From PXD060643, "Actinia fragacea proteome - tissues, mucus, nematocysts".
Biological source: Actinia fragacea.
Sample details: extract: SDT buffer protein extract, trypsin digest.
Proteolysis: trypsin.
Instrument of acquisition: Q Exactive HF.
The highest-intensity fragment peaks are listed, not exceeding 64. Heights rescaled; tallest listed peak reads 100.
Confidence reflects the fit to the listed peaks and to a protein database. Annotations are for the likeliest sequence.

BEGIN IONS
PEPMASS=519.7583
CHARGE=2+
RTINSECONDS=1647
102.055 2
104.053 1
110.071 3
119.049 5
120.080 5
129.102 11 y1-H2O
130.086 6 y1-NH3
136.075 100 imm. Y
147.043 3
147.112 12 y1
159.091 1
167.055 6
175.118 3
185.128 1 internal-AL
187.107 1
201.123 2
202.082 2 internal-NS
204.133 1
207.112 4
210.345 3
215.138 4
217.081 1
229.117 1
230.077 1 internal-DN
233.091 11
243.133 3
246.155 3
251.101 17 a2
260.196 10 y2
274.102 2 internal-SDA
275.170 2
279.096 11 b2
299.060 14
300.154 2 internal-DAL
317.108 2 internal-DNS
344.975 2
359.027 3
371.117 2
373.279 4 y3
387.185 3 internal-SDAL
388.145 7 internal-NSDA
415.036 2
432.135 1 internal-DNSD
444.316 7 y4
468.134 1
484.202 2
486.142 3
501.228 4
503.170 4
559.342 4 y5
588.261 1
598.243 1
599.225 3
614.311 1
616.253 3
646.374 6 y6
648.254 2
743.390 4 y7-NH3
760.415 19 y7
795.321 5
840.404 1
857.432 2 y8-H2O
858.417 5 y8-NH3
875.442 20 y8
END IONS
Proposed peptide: YDNSDALLK, probability 0.99
Modifications: none; Elemental formula: C45H71N11O17; Intensity explained: 68%; Cleavages seen: 8 of 8; Source protein: GRIP and coiled-coil domain-containing protein 2-like (LOC116301995, A0A6P8IJG5); Protein positions: 1757-1765; Order not shown by the fragments: none